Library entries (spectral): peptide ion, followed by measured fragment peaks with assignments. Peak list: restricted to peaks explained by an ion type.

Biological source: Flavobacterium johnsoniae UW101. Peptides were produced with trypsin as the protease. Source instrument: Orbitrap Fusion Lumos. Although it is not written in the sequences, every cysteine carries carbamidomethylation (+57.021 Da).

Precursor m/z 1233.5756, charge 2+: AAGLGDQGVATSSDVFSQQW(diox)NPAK
200.103;279 "b3"
212.103;114 "internal NP"
218.149;115 "y2"
285.192;231 "a4"
301.114;119 "internal GDQ"
313.187;115 "b4"
315.202;750 "y3"
343.161;185 "internal GLGD"
358.136;102 "internal GDQG"
363.163;118 "internal FSQ"
414.198;195 "internal LGDQ"
429.245;1000 "y4"
491.224;155 "internal FSQQ"
647.312;140 "y5"
652.309;186 "b8-H2O"
751.372;243 "b9-H2O"
775.372;119 "y6"
990.463;270 "y8"
1137.522;269 "y9"
1236.603;144 "y10"
1438.652;146 "y12"
1439.653;194 "y12 isotope"
1525.691;319 "y13"
1626.736;203 "y14"
1627.745;316 "y14 isotope"
1680.753;150 "y15-NH3"
1697.774;321 "y15"
Certainty: 0.90

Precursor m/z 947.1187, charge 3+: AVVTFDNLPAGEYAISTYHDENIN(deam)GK
171.112;957 "b2"
204.134;420 "y2"
226.118;260 "internal PAG"
270.181;258 "b3"
319.161;643 "y3"
350.134;155 "internal GEY"
353.218;224 "b4-H2O"
355.161;582 "internal PAGE"
364.150;150 "internal TFD"
371.228;165 "b4"
377.145;265 "internal FDN"
421.172;161 "internal AGEY"
432.245;140 "y4"
478.194;152 "internal TFDN"
490.228;184 "internal FDNL"
518.225;274 "internal PAGEY"
589.262;563 "internal PAGEYA"
675.332;244 "y6"
790.360;292 "y7"
927.417;286 "y8"
990.452;426 "y18 2+"
1090.482;294 "y9"
1191.532;357 "y10"
1260.547;239 "y11-H2O"
1278.560;1000 "y11"
1391.642;361 "y12"
1462.679;356 "y13"
1625.746;193 "y14"
1979.886;196 "y18"
Certainty: 0.99

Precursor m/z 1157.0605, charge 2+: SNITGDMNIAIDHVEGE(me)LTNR
175.119;83 "y1"
202.082;548 "b2"
215.139;68 "internal IT"
228.134;42 "internal NI"
246.091;43 "internal MN"
274.104;60 "internal TGD"
289.163;61 "y2"
315.167;168 "b3"
359.176;45 "internal MNI"
387.188;55 "internal ITGD"
390.210;116 "y3"
398.204;36 "b4-H2O"
399.189;51 "b4-NH3"
416.215;126 "b4"
503.294;102 "y4"
570.254;58 "b6-H2O"
571.239;44 "b6-NH3"
588.263;93 "b6"
646.353;36 "y5"
702.281;55 "b7-NH3"
703.374;433 "y6"
719.305;65 "b7"
814.403;35 "y7-H2O"
816.320;98 "b8-NH3"
832.416;418 "y7"
833.344;97 "b8"
863.434;72 "y15 2+"
929.404;59 "b9-NH3"
931.485;293 "y8"
946.431;93 "b9"
949.455;56 "y17 2+"
991.476;38 "y18-NH3 2+"
999.983;64 "y18 2+"
1051.521;54 "y9-NH3"
1068.543;1000 "y9"
1148.546;85 "parent-NH3 2+"
1165.565;49 "y10-H2O"
1166.548;75 "y10-NH3"
1183.569;809 "y10"
1278.639;55 "y11-H2O"
1296.653;438 "y11"
1349.680;65 "y12-H2O"
1350.667;81 "y12-NH3"
1367.689;981 "y12"
1382.636;65 "b13"
1480.774;266 "y13"
1577.792;56 "y14-NH3"
1594.814;225 "y14"
1708.826;39 "y15-NH3"
1725.856;98 "y15"
1840.876;54 "y16"
1897.903;99 "y17"
1998.958;91 "y18"
Certainty: 0.90